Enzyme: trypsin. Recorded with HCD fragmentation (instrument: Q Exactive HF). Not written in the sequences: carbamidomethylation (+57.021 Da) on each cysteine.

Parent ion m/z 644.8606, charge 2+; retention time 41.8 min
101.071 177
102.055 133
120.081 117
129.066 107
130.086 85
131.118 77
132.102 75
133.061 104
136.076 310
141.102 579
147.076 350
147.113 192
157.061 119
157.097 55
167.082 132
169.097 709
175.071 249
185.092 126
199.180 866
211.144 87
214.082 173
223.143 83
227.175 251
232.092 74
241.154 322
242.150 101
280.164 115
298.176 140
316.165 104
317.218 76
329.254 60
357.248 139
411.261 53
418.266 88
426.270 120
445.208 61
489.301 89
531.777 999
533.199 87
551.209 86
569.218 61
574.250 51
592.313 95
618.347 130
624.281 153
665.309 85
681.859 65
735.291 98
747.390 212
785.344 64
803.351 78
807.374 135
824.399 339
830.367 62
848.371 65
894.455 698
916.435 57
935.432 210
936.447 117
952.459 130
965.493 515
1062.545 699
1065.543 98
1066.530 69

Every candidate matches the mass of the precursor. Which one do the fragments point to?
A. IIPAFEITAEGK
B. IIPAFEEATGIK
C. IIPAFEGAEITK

B, IIPAFEEATGIK.

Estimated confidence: 99%
Interpreted peaks:
  102.06 imm(E)
  120.08 imm(F)
  130.09 y1-NH3
  141.10 internal PA-CO
  147.11 y1
  169.10 internal PA
  199.18 a2
  211.14 internal IP
  227.18 b2
  316.17 internal PAF
  317.22 y3
  418.27 y4
  445.21 internal PAFE
  489.30 y5
  531.78 y10++
  574.25 internal PAFEE
  618.35 y6
  747.39 y7
  894.46 y8
  965.49 y9
  1062.55 y10